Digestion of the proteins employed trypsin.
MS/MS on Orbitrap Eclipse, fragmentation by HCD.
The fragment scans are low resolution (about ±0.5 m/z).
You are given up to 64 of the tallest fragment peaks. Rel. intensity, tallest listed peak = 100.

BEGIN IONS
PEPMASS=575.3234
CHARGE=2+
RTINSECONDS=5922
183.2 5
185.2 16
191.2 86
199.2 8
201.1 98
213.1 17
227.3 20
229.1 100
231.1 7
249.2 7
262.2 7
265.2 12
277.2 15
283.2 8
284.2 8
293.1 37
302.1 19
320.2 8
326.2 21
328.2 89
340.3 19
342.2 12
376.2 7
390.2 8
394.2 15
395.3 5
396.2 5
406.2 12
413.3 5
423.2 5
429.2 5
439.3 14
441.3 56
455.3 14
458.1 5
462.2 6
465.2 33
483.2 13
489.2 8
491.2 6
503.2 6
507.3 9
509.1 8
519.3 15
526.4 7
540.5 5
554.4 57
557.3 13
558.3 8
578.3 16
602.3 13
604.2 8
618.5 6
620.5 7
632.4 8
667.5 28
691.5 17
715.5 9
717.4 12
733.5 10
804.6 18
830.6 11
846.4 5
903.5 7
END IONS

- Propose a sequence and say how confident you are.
  1. DLVILLYETA, probability 99%

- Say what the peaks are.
  191.2,y2
201.1,a2
229.1,b2
302.1,y3-H2O
320.2,y3
328.2,b3
413.3,a4
441.3,b4
465.2,y4-H2O
483.2,y4
526.4,a5
554.4,b5
578.3,y5-H2O
667.5,b6
830.6,b7
903.5,y8-H2O

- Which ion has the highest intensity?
  At m/z 229.1 the ion is b2, which denotes the first 2 residues (DL), charge 1+.

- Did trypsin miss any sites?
  Missed sites: 0.